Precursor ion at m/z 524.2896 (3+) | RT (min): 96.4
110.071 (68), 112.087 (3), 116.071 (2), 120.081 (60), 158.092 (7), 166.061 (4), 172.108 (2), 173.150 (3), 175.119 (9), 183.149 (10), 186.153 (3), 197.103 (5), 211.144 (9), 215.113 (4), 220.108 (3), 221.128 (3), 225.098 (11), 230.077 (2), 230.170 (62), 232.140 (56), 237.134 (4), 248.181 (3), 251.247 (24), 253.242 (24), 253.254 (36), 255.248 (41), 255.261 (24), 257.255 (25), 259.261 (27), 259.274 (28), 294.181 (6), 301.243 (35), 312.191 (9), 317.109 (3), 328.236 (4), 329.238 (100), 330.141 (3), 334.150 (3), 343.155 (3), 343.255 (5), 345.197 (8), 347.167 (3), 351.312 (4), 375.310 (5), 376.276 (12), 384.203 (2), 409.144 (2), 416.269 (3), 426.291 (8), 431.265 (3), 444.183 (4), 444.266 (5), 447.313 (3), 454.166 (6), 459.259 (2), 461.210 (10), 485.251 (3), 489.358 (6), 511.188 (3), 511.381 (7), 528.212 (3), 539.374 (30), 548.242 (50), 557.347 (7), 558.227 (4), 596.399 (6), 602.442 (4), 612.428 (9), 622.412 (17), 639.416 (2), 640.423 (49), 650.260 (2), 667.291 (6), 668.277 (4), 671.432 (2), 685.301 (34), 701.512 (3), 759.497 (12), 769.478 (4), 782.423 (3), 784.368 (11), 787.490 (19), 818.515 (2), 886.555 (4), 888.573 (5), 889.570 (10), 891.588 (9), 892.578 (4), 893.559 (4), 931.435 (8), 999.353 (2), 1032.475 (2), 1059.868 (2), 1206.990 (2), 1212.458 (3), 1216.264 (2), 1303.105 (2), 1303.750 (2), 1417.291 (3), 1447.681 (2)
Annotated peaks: 175.119 -> y1, 232.140 -> y2, 347.167 -> y3, 461.210 -> y4, 548.242 -> y5, 685.301 -> y6, 343.155 -> y6^2, 784.368 -> y7, 931.435 -> y8, 1032.475 -> y9, 329.238 -> b1, 426.291 -> b2, 539.374 -> b3, 640.423 -> b4, 787.490 -> b5, 886.555 -> b6, 158.092 -> y1-NH3, 215.113 -> y2-NH3, 330.141 -> y3-NH3, 444.183 -> y4-NH3, 667.291 -> y6-H2O, 668.277 -> y6-NH3, 334.150 -> y6-H2O^2, 622.412 -> b4-H2O, 769.478 -> b5-H2O, 301.243 -> a1, 511.381 -> a3, 612.428 -> a4, 759.497 -> a5, 183.149 -> internal PL-CO, 197.103 -> internal HS-CO, 211.144 -> internal PL, 225.098 -> internal HS, 230.077 -> internal ND, 237.134 -> internal VH, 294.181 -> internal PLT-H2O, 312.191 -> internal PLT, 317.109 -> internal SND, 384.203 -> internal FVH, 454.166 -> internal HSND, 459.259 -> internal PLTF, 485.251 -> internal TFVH, 110.071 -> imm. H, 112.087 -> imm. R-NH3, 120.081 -> imm. F, 230.170 -> cleaved tag
Rank 1: [+229.1629]-VPLTFVHSNDGR
Confidence in the match: 99%
Modifications: a TMT 6/10/11-plex tag on the N-terminus
Calculated mass: 1569.8466 Da
Explained intensity: 66%
Bond coverage: 11 of 11
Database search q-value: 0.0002
Observed mass: 1569.847 Da
Order taken from the database: none

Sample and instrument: Organism: Mytilus galloprovincialis. Proteins were digested with trypsin. Spectra were acquired on LTQ Orbitrap Elite.